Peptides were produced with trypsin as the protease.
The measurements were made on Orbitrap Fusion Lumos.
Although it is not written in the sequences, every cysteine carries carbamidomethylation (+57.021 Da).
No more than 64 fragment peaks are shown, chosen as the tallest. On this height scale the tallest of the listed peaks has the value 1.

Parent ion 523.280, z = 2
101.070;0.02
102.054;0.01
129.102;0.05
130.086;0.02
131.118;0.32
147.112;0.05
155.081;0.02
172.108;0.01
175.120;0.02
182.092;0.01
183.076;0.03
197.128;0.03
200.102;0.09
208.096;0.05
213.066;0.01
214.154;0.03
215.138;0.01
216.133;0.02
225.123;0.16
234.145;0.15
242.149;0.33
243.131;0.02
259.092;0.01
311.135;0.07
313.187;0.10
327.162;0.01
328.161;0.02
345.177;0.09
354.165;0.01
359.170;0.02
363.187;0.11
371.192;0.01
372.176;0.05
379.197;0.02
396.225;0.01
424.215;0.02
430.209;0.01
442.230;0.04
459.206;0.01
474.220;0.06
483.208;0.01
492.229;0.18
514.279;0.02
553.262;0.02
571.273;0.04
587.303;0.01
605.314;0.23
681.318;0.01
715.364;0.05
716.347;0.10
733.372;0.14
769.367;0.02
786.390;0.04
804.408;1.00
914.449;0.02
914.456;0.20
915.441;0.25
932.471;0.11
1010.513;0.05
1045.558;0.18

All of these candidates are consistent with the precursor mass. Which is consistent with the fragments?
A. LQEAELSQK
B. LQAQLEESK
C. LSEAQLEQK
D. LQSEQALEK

B, i.e. LQAQLEESK. In terms of matched b and y ions, the counts are 7 for A, 10 for B, 2 for C and 4 for D.

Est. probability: 99%
Fragment matches: 147.11 y1, 234.15 y2, 363.19 y3, 492.23 y4, 605.31 y5, 733.37 y6, 804.41 y7, 932.47 y8, 242.15 b2, 313.19 b3, 129.10 y1-H2O, 130.09 y1-NH3, 216.13 y2-H2O, 345.18 y3-H2O, 474.22 y4-H2O, 587.30 y5-H2O, 715.36 y6-H2O, 716.35 y6-NH3, 914.46 y8-H2O, 915.44 y8-NH3, 225.12 b2-NH3, 424.22 b4-NH3, 214.15 a2, 514.28 precursor-H2O^2, 172.11 internal QA-CO, 200.10 internal QA, 215.14 internal LE-CO, 243.13 internal LE, 259.09 internal EE, 328.16 internal QAQ, 354.17 internal LEE-H2O, 371.19 internal QLE, 372.18 internal LEE, 442.23 internal AQLE, 459.21 internal LEES, 101.07 imm. Q, 102.05 imm. E